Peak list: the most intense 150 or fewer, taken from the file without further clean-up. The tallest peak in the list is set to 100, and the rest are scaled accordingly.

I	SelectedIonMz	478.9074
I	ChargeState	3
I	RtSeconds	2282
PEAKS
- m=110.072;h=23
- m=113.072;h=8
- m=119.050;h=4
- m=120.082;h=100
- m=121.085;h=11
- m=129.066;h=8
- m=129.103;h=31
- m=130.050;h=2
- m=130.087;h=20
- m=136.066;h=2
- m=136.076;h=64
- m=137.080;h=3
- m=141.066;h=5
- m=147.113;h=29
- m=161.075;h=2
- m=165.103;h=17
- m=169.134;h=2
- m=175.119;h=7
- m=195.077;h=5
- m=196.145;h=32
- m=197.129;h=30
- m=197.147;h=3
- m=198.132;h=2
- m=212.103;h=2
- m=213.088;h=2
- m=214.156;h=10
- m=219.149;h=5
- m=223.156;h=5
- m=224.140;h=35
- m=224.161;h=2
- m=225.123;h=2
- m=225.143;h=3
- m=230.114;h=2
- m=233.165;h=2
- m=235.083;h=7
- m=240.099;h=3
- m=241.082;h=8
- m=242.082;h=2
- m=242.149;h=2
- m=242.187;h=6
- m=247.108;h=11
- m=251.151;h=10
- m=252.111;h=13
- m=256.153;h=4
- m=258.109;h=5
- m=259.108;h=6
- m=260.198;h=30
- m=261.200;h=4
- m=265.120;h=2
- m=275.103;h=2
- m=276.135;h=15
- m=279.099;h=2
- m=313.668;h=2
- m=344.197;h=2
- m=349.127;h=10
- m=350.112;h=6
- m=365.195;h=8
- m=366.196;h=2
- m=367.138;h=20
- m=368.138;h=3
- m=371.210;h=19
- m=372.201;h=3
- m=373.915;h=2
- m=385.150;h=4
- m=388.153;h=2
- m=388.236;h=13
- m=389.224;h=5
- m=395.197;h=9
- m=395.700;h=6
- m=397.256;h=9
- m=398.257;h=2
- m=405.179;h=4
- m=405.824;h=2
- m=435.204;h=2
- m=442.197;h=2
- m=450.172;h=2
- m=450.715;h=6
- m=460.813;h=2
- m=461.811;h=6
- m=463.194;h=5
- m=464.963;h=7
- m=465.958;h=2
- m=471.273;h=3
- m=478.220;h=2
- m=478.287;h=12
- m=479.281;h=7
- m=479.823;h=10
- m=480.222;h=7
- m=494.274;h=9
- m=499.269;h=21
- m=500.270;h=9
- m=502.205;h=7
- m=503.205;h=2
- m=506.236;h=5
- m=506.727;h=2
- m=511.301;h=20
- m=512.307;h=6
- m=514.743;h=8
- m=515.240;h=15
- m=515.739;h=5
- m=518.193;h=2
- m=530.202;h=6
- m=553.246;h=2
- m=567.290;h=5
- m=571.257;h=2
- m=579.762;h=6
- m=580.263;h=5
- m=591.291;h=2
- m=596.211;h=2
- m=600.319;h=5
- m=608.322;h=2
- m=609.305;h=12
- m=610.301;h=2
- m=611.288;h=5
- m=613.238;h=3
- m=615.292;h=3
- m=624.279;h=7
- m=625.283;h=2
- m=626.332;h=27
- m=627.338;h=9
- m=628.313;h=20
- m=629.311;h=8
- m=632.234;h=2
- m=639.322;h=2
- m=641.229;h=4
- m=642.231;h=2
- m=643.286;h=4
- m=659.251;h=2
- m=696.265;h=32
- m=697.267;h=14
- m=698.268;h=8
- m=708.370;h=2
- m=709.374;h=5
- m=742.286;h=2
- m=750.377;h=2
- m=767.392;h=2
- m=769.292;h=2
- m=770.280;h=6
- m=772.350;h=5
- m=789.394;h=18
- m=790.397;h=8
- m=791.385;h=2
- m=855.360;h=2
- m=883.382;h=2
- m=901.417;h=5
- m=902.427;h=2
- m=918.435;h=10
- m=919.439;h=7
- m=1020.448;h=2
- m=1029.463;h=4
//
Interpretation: QLFQEYDNHIK (very high)
Modifications: none
Monoisotopic mass: 1433.6939 Da
Precursor mass error: +4.5 ppm
Explained intensity: 63%
Cleavages seen: 9 of 10
Taxon: Homo sapiens
Observed mass: 1433.700 Da
Residues the ladder does not order: Q1-L2
Ions assigned: y1 at 147.113; y2 at 260.198; y3 at 397.256; y4 at 511.301; y4++ at 256.153; y5 at 626.332; y5++ at 313.668; y6 at 789.394; y6++ at 395.197; y7 at 918.435; b2 at 242.149; b3 at 389.224; y1-H2O at 129.103; y1-NH3 at 130.087; y2-H2O at 242.187; y4-NH3 at 494.274; y5-H2O at 608.322; y5-NH3 at 609.305; y7-NH3 at 901.417; y7-H2O++ at 450.715; y8-NH3 at 1029.463; y8-H2O++ at 514.743; y8-NH3++ at 515.240; b2-H2O at 224.140; b2-NH3 at 225.123; b3-H2O at 371.210; b4-H2O at 499.269; b5-H2O at 628.313; b6-H2O at 791.385; b8-H2O at 1020.448; a2 at 214.156; int HI-CO at 223.156; int QE-CO at 230.114; int QE-H2O at 240.099; int HI at 251.151; int NH at 252.111; int QE at 258.109; int FQ at 276.135; int YD at 279.099; int NHI at 365.195; int DNH at 367.138; int FQE at 405.179; int DNHI at 480.222; int YDNH at 530.202; immonium H at 110.072; immonium F at 120.082; immonium Y at 136.076; immonium F isotope at 121.085; immonium Y isotope at 137.080; b2-H2O isotope at 225.143; y2 isotope at 261.200; int NHI isotope at 366.196; int DNH isotope at 368.138; y6++ isotope at 395.700; y3 isotope at 398.257; b4-H2O isotope at 500.270; y4 isotope at 512.307; y8-NH3++ isotope at 515.739; y5 isotope at 627.338; b5-H2O isotope at 629.311; y6 isotope at 790.397; y7-NH3 isotope at 902.427; y7 isotope at 919.439

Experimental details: This one is from Homo sapiens. Fragmentation technique: HCD.